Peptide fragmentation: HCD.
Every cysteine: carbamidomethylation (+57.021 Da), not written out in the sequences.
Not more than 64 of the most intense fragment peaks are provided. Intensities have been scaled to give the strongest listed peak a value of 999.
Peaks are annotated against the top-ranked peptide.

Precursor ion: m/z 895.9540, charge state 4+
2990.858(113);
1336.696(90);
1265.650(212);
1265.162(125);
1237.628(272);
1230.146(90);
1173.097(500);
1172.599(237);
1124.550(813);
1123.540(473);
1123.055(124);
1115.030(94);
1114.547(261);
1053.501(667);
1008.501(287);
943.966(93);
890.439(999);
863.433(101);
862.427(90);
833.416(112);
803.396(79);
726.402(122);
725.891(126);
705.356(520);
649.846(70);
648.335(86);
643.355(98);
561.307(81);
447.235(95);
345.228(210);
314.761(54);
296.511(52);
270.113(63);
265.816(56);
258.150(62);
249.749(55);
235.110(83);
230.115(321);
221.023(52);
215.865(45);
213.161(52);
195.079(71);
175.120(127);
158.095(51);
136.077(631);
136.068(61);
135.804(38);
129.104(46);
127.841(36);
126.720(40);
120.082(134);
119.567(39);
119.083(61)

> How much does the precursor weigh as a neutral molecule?
The value is 3579.787 Da, the product of (m/z − 1.00728) and 4.

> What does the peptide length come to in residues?
Residue count: 33.

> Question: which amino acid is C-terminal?
Arginine [R].

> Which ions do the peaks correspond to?
y1+ +R at 175.120; y3+ +GL at 345.228; y5+ +SE at 561.307; y6+ +S at 648.335; y7+ +G at 705.356; y8+ +Q at 833.416; y9+ +G at 890.439; y10+ +Y at 1053.501; y11+ +A at 1124.550; y12+ +I at 1237.628; y13+ +V at 1336.696; b8++ at 447.235; b13++ at 725.891; b18++ at 1008.501; b20++ +TQ at 1123.055; b21++ +V at 1172.599; y1-NH3+ at 158.095; b12-H2O++ at 643.355; b20-NH3++ at 1114.547; internal VI at 213.161; internal TQ at 230.115; internal AY at 235.110; imm. F at 120.082; imm. Y at 136.077; b21++ isotope at 1173.097

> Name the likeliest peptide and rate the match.
HRELQAGTPLSLFGDTYETQVIAYGQGSSEGLR (0.99)

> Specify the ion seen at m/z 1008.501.
m/z 1008.501, ion b18++, the first 18 residues (HRELQAGTPLSLFGDTYE), charge 2+.

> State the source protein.
3-hydroxyanthranilate 3,4-dioxygenase (HAAO, P46952), residues 191 to 223.

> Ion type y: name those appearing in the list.
y1, y3, y5, y6, y7, y8, y9, y10, y11, y12 and y13.

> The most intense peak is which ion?
At m/z 890.439: y9+, corresponding to the last 9 residues (GQGSSEGLR), charge 1+.